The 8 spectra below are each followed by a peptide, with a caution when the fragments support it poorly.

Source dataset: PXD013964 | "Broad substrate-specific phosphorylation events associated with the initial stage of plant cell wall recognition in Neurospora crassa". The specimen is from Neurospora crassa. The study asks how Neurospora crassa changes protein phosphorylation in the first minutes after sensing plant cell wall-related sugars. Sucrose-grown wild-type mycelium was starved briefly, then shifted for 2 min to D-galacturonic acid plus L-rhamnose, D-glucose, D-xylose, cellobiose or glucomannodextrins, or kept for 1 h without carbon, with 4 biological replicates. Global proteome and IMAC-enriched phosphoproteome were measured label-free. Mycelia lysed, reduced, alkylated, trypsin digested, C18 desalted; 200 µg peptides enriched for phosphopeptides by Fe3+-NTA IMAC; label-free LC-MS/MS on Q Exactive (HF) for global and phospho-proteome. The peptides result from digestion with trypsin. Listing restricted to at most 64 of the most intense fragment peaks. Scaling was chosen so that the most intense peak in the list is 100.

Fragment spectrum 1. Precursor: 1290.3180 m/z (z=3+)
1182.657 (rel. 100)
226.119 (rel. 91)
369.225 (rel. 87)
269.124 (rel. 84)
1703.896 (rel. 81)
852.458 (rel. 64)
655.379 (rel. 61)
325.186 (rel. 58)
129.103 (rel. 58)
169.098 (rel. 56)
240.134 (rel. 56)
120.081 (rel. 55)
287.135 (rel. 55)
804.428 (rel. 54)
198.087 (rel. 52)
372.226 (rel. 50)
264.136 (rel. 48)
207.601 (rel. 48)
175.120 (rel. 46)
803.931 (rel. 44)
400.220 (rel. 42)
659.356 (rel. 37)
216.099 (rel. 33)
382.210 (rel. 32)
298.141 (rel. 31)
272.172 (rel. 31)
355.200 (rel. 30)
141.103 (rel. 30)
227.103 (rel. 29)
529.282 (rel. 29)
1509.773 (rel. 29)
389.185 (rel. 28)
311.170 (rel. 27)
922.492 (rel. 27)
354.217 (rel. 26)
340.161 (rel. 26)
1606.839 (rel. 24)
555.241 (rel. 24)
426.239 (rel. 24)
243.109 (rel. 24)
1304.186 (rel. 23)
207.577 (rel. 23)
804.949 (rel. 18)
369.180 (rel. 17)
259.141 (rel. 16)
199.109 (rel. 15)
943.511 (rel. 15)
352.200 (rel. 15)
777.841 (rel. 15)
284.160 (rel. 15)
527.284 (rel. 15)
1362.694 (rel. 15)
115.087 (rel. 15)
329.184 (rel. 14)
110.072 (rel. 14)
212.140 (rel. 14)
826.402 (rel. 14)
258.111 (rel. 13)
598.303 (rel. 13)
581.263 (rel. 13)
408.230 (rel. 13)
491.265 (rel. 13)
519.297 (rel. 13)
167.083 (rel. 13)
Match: AGSALFGGGANAGLPQVTTKPTS(ph)PPPTEPAAATTTSLPPR with an M+2 precursor
Certainty: 45%
Other contenders: AGSALFGGGANAGLPQVT(ph)TKPTSPPPTEPAAATTTSLPPR with an M+2 precursor [20%]; AGSALFGGGANAGLPQVTT(ph)KPTSPPPTEPAAATTTSLPPR with an M+2 precursor [20%]
Localization is not certain.
Protein: DUF4045 domain-containing protein (NCU00219, Q7RXK8)
Location: 1208-1247
What each peak is (best match):
m/z 120.081: F immonium
m/z 141.103: PA-CO internal
m/z 169.098: PA internal
m/z 175.120: y1+
m/z 198.087: b3-H2O+
m/z 199.109: PT internal
m/z 216.099: b3+
m/z 226.119: PQ internal
m/z 227.103: EP internal
m/z 240.134: PAA internal
m/z 243.109: GAN internal
m/z 259.141: a4+
m/z 269.124: b4-H2O+
m/z 272.172: y2+
m/z 287.135: b4+
m/z 298.141: EPA internal
m/z 311.170: PAAA internal
m/z 325.186: PQV internal
m/z 329.184: QVT internal
m/z 352.200: y3-NH3+
m/z 369.180: EPAA internal
m/z 369.225: y3+
m/z 372.226: a5+
m/z 382.210: b5-H2O+
m/z 400.220: b5+
m/z 527.284: PQVTT internal
m/z 529.282: b6-H2O+
m/z 655.379: PQVTTK internal
m/z 803.931: y16++
m/z 804.428: y16++ isotope
m/z 852.458: y17++
m/z 943.511: y9+
m/z 1182.657: y12+
m/z 1509.773: y15+
m/z 1606.839: y16+
m/z 1703.896: y17+

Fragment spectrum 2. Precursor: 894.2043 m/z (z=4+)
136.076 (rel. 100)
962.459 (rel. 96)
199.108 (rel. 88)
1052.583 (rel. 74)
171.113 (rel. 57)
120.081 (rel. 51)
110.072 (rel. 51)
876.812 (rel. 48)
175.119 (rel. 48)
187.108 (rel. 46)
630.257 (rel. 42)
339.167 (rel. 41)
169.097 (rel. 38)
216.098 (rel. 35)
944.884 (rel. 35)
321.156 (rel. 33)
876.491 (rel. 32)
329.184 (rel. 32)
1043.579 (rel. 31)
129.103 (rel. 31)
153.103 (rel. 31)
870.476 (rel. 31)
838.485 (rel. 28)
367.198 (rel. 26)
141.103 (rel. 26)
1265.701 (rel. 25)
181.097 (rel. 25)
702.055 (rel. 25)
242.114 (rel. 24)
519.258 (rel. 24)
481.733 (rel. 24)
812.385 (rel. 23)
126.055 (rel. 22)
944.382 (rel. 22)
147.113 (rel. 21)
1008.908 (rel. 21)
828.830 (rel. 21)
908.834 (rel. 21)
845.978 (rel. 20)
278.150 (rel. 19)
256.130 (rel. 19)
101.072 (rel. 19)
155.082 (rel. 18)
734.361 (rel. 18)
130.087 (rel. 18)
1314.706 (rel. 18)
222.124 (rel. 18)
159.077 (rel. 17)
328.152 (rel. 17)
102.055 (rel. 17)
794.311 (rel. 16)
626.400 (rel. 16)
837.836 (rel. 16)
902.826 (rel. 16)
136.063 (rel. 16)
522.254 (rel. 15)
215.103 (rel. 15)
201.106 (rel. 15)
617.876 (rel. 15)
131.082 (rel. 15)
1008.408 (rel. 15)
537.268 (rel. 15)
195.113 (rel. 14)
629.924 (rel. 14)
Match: DVPTPAST(ph)PPPTEVPETLVQSDNRPRPLVSPAK with an M+1 precursor
Certainty: 25%
Other contenders: DVPT(ph)PASTPPPTEVPETLVQSDNRPRPLVSPAK with an M+1 precursor [25%]; DVPTPAS(ph)TPPPTEVPETLVQSDNRPRPLVSPAK with an M+1 precursor [10%]
Localization is not certain.
What each peak is (best match):
m/z 101.072: Q immonium
m/z 102.055: E immonium
m/z 129.103: y1-H2O+
m/z 130.087: y1-NH3+
m/z 147.113: y1+
m/z 187.108: a2+
m/z 215.103: b2+
m/z 617.876: y11++
m/z 702.055: y19+++
m/z 876.491: y24+++
m/z 908.834: y25+++
m/z 1043.579: y19-H2O++
m/z 1052.583: y19++
m/z 1265.701: y23++

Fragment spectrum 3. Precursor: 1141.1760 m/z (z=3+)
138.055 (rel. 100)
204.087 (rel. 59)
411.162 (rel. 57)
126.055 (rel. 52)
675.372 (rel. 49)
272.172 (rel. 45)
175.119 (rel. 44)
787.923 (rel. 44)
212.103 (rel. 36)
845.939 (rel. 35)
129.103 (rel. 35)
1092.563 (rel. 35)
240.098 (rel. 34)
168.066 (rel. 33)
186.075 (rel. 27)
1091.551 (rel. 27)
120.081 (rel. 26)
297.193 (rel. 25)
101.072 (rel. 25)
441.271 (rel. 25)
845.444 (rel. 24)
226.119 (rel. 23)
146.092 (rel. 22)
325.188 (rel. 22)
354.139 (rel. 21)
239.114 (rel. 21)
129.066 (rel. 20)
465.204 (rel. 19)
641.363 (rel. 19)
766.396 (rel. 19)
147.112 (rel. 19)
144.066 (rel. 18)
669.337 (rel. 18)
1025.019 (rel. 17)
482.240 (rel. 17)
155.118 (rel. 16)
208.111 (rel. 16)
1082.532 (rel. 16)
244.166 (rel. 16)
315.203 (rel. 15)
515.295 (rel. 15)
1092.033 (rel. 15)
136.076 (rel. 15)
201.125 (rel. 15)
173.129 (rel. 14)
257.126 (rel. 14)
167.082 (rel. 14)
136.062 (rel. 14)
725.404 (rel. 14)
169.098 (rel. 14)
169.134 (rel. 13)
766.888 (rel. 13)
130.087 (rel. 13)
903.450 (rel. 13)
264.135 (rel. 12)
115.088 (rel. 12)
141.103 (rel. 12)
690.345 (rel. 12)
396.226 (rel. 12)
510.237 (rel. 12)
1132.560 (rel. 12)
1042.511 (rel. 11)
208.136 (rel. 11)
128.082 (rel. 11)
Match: no peptide assigned

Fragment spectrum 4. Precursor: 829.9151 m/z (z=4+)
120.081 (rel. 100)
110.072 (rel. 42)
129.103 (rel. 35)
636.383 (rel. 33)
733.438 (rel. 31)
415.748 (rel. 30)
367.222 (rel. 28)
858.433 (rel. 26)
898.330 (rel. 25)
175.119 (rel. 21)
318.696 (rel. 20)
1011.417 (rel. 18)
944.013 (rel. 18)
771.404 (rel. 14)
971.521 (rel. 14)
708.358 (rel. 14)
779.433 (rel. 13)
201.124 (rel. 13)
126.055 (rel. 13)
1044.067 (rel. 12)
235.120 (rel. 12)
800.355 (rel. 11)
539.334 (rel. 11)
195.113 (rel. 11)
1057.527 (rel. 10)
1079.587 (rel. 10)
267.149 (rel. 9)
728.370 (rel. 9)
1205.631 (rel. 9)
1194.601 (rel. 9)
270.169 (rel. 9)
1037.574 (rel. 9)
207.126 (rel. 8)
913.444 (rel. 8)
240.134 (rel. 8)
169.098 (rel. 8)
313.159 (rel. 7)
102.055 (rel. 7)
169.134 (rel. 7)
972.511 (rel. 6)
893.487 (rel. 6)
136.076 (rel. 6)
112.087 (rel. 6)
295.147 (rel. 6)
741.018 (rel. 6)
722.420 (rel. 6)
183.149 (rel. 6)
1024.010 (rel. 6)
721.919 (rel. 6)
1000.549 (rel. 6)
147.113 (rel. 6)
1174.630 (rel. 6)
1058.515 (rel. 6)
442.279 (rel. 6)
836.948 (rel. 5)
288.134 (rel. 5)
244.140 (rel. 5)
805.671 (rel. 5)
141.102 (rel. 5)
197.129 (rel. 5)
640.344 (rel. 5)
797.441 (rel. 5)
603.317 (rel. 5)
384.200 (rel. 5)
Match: RSS(ph)ATAEDLFASITLDDRPSGSKPPPPPVAR with an M+1 precursor
Certainty: 75%
Other contenders: RS(ph)SATAEDLFASITLDDRPSGSKPPPPPVAR with an M+1 precursor [15%]; RSSAT(ph)AEDLFASITLDDRPSGSKPPPPPVAR with an M+1 precursor [10%]
Localization is not certain.
Protein: Pal1-domain-containing protein (NCU00687, Q7SHW7)
Location: 85-115
What each peak is (best match):
m/z 102.055: E immonium
m/z 112.087: R-NH3 immonium
m/z 120.081: F immonium
m/z 169.134: PV-CO internal
m/z 175.119: y1+
m/z 195.113: PP internal
m/z 197.129: PV internal
m/z 201.124: SI internal
m/z 244.140: b2+
m/z 270.169: y5++
m/z 313.159: b3-H3PO4+
m/z 318.696: y6++
m/z 367.222: y7++
m/z 384.200: b4-H3PO4+
m/z 415.748: y8++
m/z 442.279: y4+
m/z 539.334: y5+
m/z 636.383: y6+
m/z 721.919: y14++
m/z 722.420: y14++ isotope
m/z 733.438: y7+
m/z 779.433: y15++
m/z 800.355: b8-H3PO4+
m/z 836.948: y16++
m/z 893.487: y17++
m/z 898.330: b8+
m/z 913.444: b9-H3PO4+
m/z 944.013: y18++
m/z 1000.549: y19++
m/z 1011.417: b9+
m/z 1044.067: y20++
m/z 1058.515: b20-H3PO4++
m/z 1079.587: y21++
m/z 1194.601: b23-H3PO4++

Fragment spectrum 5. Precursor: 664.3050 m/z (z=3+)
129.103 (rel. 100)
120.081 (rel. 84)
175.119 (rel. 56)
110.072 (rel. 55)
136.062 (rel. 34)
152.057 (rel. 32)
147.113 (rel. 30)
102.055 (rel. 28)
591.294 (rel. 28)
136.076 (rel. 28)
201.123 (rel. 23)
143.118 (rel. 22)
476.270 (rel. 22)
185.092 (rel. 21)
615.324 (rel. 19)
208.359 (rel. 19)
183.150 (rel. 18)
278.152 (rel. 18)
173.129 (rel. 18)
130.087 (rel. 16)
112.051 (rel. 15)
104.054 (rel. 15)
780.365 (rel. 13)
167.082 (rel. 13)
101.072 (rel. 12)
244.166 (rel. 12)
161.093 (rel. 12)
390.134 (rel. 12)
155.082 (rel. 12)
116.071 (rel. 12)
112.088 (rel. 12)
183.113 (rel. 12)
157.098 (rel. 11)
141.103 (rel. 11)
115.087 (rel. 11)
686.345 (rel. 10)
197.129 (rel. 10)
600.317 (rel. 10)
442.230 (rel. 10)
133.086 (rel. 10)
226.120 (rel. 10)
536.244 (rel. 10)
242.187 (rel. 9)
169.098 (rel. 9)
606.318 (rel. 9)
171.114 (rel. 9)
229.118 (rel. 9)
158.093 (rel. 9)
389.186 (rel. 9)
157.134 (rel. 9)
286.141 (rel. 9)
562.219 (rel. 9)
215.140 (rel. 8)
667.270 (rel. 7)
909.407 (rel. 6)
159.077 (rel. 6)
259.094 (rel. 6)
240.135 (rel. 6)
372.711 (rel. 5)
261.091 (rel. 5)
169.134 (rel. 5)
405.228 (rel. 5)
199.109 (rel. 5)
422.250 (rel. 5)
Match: KLS(ph)KADEEVELMEEMK with an M+2 precursor
Certainty: 99%
Elemental formula: C80H138N19O33PS2
Backbone bonds with an ion: 6 of 15
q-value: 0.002
Protein: PX domain-containing protein (NCU04585, Q1K654)
Location: 416-431
What each peak is:
m/z 102.055: E immonium
m/z 104.054: M immonium
m/z 129.103: y1-H2O+
m/z 130.087: y1-NH3+
m/z 147.113: y1+
m/z 242.187: b2+
m/z 278.152: y2+
m/z 389.186: y3-H2O+
m/z 442.230: b8-H3PO4++
m/z 536.244: y4+
m/z 591.294: b5-NH3+
m/z 780.365: y6+
m/z 909.407: y7+

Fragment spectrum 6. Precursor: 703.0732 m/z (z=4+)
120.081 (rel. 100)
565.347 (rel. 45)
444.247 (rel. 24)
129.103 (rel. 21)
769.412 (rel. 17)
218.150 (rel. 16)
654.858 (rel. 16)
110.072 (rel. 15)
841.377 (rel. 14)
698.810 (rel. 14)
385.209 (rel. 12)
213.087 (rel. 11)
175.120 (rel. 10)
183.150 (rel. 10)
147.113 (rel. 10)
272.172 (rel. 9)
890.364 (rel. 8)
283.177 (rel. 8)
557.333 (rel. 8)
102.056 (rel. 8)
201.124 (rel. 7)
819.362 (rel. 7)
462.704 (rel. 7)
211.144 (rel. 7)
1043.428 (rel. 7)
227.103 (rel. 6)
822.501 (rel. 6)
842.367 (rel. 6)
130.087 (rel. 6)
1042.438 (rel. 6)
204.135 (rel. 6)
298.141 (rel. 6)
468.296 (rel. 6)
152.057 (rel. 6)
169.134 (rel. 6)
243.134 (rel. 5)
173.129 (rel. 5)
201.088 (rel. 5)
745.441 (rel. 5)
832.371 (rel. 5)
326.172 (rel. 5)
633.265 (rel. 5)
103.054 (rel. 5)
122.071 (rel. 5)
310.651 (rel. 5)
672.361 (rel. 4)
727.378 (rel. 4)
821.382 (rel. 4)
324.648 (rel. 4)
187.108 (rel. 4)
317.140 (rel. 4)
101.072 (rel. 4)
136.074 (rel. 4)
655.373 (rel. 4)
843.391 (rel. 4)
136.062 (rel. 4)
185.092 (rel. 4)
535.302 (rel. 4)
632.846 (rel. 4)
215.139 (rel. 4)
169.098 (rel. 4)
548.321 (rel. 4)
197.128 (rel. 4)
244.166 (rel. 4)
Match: T(ph)TTPGRGTARDDEPEDLFPDIPEAK with an M+1 precursor
Certainty: 30%
Other contenders: TT(ph)TPGRGTARDDEPEDLFPDIPEAK with an M+1 precursor [30%]; TTT(ph)PGRGTARDDEPEDLFPDIPEAK with an M+1 precursor [25%]
Localization is not certain.
Protein: DUF8032 domain-containing protein (NCU02644, V5IQU8)
Location: 515-539
What each peak is (best match):
m/z 102.056: E immonium
m/z 120.081: F immonium
m/z 129.103: y1-H2O+
m/z 130.087: y1-NH3+
m/z 147.113: y1+
m/z 185.092: b2-H3PO4+
m/z 201.124: y2-NH3+
m/z 218.150: y2+
m/z 298.141: PEA internal
m/z 326.172: PDI internal
m/z 385.209: y7++
m/z 444.247: y4+
m/z 557.333: y5+
m/z 672.361: y6+
m/z 769.412: y7+
m/z 821.382: b22+++
m/z 841.377: b16-H3PO4++
m/z 890.364: b16++

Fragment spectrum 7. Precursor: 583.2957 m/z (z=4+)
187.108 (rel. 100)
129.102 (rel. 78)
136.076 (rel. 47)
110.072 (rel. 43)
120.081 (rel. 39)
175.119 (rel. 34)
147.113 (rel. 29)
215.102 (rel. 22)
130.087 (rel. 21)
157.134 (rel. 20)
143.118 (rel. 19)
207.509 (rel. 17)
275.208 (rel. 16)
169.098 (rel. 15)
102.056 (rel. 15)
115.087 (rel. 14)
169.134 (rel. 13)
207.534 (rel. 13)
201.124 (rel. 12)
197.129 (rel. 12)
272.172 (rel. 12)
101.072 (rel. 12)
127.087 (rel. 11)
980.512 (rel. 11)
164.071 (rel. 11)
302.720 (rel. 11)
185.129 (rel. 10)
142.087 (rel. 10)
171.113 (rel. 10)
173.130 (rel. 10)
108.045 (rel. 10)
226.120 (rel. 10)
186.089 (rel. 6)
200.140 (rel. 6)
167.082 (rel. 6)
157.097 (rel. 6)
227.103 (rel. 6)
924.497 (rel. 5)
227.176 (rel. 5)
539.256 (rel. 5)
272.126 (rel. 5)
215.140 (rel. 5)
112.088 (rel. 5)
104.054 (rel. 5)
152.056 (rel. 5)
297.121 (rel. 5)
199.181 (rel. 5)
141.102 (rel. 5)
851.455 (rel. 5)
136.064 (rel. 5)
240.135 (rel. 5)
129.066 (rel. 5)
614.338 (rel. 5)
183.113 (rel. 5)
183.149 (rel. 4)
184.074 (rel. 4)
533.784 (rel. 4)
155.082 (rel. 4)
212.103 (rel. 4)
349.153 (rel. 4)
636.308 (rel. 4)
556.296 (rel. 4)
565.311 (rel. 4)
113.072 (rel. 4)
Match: DVGLGFRT(ph)PAAAIEGQYIDKK with an M+1 precursor
Certainty: 80%
What each peak is:
m/z 101.072: Q immonium
m/z 102.056: E immonium
m/z 112.088: R-NH3 immonium
m/z 120.081: F immonium
m/z 129.102: y1-H2O+
m/z 130.087: y1-NH3+
m/z 136.076: Y immonium
m/z 147.113: y1+
m/z 187.108: a2+
m/z 215.102: b2+
m/z 240.135: PAA internal
m/z 272.126: b3+
m/z 275.208: y2+
m/z 349.153: GQY internal
m/z 851.455: y7+
m/z 980.512: y8+

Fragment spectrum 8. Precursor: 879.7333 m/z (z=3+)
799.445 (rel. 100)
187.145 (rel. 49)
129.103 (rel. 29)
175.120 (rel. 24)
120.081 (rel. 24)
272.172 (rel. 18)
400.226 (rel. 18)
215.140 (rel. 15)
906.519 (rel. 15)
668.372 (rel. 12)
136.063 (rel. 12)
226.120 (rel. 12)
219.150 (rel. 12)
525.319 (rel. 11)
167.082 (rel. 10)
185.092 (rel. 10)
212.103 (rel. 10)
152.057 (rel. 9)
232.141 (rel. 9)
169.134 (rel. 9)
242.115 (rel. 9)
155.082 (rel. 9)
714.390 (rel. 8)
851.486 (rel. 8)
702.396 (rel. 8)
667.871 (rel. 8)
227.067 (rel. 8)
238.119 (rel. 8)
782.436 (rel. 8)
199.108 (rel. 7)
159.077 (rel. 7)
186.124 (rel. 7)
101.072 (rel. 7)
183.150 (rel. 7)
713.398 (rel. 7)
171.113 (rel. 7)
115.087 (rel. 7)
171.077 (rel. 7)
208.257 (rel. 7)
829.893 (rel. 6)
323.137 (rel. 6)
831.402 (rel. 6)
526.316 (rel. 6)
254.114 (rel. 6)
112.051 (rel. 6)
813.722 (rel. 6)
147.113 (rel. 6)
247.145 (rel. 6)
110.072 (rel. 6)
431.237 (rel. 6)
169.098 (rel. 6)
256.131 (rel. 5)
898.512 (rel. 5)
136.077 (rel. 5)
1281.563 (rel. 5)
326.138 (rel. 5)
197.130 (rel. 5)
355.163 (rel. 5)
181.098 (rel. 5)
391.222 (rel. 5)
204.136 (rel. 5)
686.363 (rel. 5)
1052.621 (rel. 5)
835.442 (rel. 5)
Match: TISDPQHTNSMS(ph)PSSSVPGTLNAAR with an M+2 precursor
Certainty: 50%
Other contenders: TISDPQHTNS(ph)MSPSSSVPGTLNAAR with an M+2 precursor [10%]; TISDPQHTNSMSPSS(ph)SVPGTLNAAR with an M+2 precursor [5%]; TISDPQHTNSMSPS(ph)SSVPGTLNAAR with an M+2 precursor [5%]
Localization is not certain.
What each peak is (best match):
m/z 101.072: Q immonium
m/z 110.072: H immonium
m/z 175.120: y1+
m/z 187.145: a2+
m/z 197.130: b2-H2O+
m/z 215.140: b2+
m/z 238.119: PGT-H2O internal
m/z 256.131: PGT internal
m/z 391.222: y8-H2O++
m/z 400.226: y8++
m/z 431.237: y4+
m/z 702.396: y7+
m/z 799.445: y8+
m/z 898.512: y9+
m/z 1281.563: b12-H3PO4+